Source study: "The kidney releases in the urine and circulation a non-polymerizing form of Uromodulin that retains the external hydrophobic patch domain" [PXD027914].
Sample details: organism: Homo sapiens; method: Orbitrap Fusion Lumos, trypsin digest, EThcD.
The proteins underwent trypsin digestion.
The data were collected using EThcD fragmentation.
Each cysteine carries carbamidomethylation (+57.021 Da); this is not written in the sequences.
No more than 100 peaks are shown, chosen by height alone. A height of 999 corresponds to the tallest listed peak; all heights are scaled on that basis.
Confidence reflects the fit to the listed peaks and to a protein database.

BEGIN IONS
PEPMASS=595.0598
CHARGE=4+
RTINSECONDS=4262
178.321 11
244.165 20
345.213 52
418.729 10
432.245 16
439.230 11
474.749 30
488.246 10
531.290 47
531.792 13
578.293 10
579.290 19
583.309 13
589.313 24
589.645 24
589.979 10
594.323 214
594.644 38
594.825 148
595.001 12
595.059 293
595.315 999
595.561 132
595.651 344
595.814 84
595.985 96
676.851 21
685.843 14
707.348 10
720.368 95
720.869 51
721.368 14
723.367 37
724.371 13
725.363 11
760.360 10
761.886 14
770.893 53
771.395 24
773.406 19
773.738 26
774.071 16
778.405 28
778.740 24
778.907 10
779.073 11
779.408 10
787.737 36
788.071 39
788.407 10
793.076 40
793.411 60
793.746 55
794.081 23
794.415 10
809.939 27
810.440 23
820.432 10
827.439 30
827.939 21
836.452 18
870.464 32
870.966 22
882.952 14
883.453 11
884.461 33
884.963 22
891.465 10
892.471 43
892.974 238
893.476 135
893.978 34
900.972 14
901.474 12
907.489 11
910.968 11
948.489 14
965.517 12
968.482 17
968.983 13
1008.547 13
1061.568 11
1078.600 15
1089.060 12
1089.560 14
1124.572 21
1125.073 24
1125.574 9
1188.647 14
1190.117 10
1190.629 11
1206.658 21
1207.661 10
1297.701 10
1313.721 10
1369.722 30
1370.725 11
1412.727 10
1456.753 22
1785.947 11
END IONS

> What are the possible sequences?
SPYVNFLVARPDNKDSDAIQK
Match probability: 0.99

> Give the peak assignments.
578.293 c5, 595.059 precursor⁴⁺, 685.843 z12²⁺, 720.368 y13-H2O²⁺, 720.869 y13-H2O²⁺ isotope, 721.368 y13-H2O²⁺ 2nd isotope, 725.363 c6, 760.360 z7, 770.893 z14²⁺, 771.395 z14²⁺ isotope, 793.076 precursor³⁺, 793.411 precursor³⁺ isotope, 793.746 precursor³⁺ 2nd isotope, 794.081 precursor³⁺ 3rd isotope, 809.939 c14²⁺, 810.440 c14²⁺ isotope, 827.439 z15²⁺, 827.939 z15²⁺ isotope, 900.972 z16²⁺, 901.474 z16²⁺ isotope, 910.968 c16²⁺, 968.482 c17²⁺, 968.983 c17²⁺ isotope, 1008.547 c9, 1089.060 z19²⁺, 1089.560 z19²⁺ isotope, 1124.572 c20²⁺, 1125.073 c20²⁺ isotope, 1125.574 c20²⁺ 2nd isotope

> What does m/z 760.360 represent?
m/z 760.360, ion z7, the last 7 residues (DSDAIQK), charge 1+.

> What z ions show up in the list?
z7, z12, z14, z15, z16 and z19.

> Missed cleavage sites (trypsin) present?
Yes; the enzyme missed 1, after K14.

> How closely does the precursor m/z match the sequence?
We calculate m/z 595.0591, so the error is +1.1 ppm.